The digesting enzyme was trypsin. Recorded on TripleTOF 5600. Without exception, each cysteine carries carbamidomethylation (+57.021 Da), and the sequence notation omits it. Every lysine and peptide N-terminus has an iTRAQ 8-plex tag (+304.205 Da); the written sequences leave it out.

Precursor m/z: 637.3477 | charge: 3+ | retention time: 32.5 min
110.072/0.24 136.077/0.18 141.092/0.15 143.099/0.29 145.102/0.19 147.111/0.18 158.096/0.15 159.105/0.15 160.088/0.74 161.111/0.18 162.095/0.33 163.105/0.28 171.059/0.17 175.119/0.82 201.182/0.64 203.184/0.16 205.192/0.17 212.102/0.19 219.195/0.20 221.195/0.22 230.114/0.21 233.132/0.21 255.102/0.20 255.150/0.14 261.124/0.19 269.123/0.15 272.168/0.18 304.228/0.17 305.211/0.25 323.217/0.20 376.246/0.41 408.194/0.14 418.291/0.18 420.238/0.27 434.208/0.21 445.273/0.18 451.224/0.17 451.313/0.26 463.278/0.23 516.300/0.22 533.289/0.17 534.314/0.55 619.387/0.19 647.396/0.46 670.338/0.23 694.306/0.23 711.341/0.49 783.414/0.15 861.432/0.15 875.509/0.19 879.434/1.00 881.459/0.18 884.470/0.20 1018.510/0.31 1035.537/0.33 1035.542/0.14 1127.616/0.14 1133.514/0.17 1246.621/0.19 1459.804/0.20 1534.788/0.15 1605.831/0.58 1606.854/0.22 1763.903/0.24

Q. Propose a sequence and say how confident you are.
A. ASALIDRPAPYFER [very strong]

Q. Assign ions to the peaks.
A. 136.077 is Y immonium | 175.119 is y1 | 305.211 is cleaved tag | 376.246 is b1 | 434.208 is y3-17 | 445.273 is b2-18 | 451.224 is y3 | 463.278 is b2 | 516.300 is b3-18 | 534.314 is b3 | 647.396 is b4 | 694.306 is y5-17 | 711.341 is y5 | 861.432 is y7-18 | 875.509 is b6 | 879.434 is y7 | 1018.510 is y8-17 | 1035.537 is y8 | 1133.514 is y9-17 | 1246.621 is y10-17 | 1459.804 is b11 | 1534.788 is y13 | 1606.854 is b12

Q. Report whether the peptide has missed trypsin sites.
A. No missed sites.

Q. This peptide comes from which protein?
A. Band 4.1-like protein 3 (Epb41l3, Q9WV92), residues 427 to 440; it is shared, with other genes numbering 1.